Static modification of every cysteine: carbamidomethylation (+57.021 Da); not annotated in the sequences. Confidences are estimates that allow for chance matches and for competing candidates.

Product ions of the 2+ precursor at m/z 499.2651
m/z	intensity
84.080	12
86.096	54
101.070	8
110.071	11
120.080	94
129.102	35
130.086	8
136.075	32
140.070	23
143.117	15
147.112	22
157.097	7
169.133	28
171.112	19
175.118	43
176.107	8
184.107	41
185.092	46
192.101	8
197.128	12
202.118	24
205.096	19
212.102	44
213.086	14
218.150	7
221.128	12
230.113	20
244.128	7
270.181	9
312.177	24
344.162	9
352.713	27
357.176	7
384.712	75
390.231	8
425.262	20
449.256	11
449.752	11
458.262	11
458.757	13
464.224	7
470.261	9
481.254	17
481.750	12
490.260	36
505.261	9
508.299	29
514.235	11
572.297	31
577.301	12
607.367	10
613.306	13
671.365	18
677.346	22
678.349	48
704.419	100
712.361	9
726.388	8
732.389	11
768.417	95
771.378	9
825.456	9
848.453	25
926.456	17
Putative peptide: QTPVM[Oxidation]IHR, confident, 99%
Theoretical neutral mass: 996.5175 Da
Intensity explained: 47%
Backbone bonds with an ion: 6 of 7
Source protein: Threonine--tRNA ligase (thrS, A0A0S3UHV0)
Residues: 514-521
Observed mass: 996.516 Da
Stretches of unproven order: Q1-T2
Peak assignments: 86.096: Imm-L/I; 101.070: a1; 110.071: Imm-H; 175.118: y1; 202.118: a2; 212.102: b2-18; 213.086: b2-17; 230.113: b2; 312.177: y2; 344.162: int PVM[Oxidation]; 352.713: y6-64(2+); 384.712: y6(2+); 425.262: y3; 490.260: prec-18(2+); 508.299: y4-64; 572.297: y4; 607.367: y5-64; 671.365: y5; 704.419: y6-64; 768.417: y6
Likely also present: AVVLVSHDR (2+, m/z 498.28): 171.112: b2; 270.181: b3; 514.235: y4; 613.306: y5; 726.388: y6; 825.456: y7

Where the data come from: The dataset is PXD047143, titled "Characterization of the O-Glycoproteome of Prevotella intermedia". This one is from Prevotella intermedia ATCC 25611 = DSM 20706. Recorded for this sample: strain: ATCC 25611. The enzyme used for digestion was trypsin. Instrument for these spectra: Orbitrap Fusion Lumos.